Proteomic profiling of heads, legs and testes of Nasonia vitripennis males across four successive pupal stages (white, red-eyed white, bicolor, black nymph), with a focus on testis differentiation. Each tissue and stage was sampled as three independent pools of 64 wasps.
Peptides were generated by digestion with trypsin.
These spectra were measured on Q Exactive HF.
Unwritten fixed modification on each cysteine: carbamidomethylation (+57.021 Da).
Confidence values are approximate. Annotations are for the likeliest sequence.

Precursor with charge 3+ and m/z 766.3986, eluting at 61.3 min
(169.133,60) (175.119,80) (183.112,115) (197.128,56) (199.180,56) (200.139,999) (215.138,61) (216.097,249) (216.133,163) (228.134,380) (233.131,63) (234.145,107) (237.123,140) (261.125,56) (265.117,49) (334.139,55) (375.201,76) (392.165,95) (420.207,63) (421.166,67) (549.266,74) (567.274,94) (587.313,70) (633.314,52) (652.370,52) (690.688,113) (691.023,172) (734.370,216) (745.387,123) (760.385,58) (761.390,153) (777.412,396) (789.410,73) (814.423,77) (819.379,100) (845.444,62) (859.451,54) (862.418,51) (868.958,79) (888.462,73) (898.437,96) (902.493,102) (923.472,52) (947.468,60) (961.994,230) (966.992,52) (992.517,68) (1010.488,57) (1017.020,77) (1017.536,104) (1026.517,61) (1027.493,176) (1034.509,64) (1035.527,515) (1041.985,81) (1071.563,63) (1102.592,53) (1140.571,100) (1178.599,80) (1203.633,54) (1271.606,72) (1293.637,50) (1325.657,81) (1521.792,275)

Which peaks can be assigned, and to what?
234.145  y_2
420.207  y_4
567.274  y_5
777.412  y_7
1178.599  y_11
1325.657  y_12
1521.792  y_14
761.390  y_14²⁺
868.958  y_16²⁺
961.994  y_18²⁺
1035.527  y_19²⁺
690.688  y_19³⁺
228.134  b_2
375.201  b_3
216.133  y_2-H2O
549.266  y_5-H2O
1026.517  y_19-H2O²⁺
200.139  a_2
760.385  precursor-H2O³⁺
169.133  int. PV-CO
197.128  int. PV
334.139  int. FGE
691.023  y_19³⁺ isotope

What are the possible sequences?
#1 NIFGESKPVFGESKPIFGESK: 99%